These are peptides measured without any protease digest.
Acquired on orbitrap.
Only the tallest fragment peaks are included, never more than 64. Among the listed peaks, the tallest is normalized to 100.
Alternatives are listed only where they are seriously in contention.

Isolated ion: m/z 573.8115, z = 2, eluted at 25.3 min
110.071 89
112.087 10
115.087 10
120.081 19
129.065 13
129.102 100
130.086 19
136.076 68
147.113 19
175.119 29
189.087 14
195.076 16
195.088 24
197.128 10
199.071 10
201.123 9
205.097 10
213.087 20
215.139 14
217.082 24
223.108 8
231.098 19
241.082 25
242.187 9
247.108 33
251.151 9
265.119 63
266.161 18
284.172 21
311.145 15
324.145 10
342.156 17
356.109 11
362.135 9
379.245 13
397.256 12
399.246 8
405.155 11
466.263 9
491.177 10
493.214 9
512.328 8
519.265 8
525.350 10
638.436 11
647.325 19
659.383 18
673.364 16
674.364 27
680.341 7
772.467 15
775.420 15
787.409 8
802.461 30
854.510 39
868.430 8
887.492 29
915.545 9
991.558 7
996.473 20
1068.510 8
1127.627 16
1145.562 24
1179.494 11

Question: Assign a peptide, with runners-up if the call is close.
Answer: EYSEIKIHK
Chance of being right: 99%

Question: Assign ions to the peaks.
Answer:
129.102	y1-H2O
110.071	imm. H
136.076	imm. Y
265.119	a2
854.510	y7
284.172	y2
147.113	y1
130.086	y1-NH3
266.161	y2-H2O
379.245	y3-H2O
397.256	y3
638.436	y5
525.350	y4
491.177	b4-H2O
362.135	b3-H2O

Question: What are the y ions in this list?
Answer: y1, y2, y3, y4, y5 and y7.

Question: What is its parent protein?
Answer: Sialic acid-binding Ig-like lectin 6 (SIGLEC6, O43699), residues 445 to 453; it is shared, with other genes numbering 1.

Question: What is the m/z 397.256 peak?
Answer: That peak, m/z 397.256, is y3: the last 3 residues (IHK), charge 1+.